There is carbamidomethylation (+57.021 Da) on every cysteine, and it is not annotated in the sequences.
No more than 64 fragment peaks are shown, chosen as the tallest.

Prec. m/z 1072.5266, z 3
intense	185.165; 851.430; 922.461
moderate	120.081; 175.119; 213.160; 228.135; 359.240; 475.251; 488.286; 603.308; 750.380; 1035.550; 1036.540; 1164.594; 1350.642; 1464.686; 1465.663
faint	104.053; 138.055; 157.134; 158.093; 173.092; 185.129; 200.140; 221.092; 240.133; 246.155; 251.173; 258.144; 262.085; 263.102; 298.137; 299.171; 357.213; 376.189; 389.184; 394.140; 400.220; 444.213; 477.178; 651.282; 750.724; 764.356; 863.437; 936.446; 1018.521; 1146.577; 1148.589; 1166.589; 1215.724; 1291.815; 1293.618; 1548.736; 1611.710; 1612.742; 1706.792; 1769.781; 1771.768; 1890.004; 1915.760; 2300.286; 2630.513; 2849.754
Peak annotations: 104.05 is imm. M, 120.08 is imm. F, 157.13 is int(AL-CO), 158.09 is y(1)-NH3+, 173.09 is int(TA), 175.12 is y(1)+, 185.13 is int(AL), 185.17 is a(2)+, 200.14 is int(LN-CO), 213.16 is b(2)+, 228.14 is int(LN), 240.13 is int(TGV-H2O), 246.16 is y(2)+, 258.14 is int(TGV), 262.09 is int(M[Oxidation]N), 263.10 is int(FD), 299.17 is int(ALN), 359.24 is y(3)+, 376.19 is int(IFD), 389.18 is int(MTGV), 394.14 is int(FDM), 400.22 is int(TALN), 475.25 is b(4)+, 488.29 is y(4)+, 603.31 is y(5)+, 750.38 is y(6)+, 764.36 is b(7)+, 851.43 is y(7)+, 863.44 is b(8)+, 922.46 is y(8)+, 1018.52 is y(9)-NH3+, 1035.55 is y(9)+, 1146.58 is y(10)-H2O+, 1148.59 is b(11)+, 1164.59 is y(10)+, 1293.62 is y(11)+, 1350.64 is y(12)+, 1464.69 is y(13)+, 1611.71 is y(14)+, 1769.78 is y(16)+
Interpretation: VIFDMTGVTALNIASAM[Oxidation]NGEELATFDELAR [secure, 99%]
Explained intensity: 82%; Backbone bonds with an ion: 20 of 29

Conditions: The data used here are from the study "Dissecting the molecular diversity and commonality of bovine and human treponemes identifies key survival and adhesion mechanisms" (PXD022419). Sample details: material: cell pellet. Digestion: trypsin. Instrument: Q Exactive.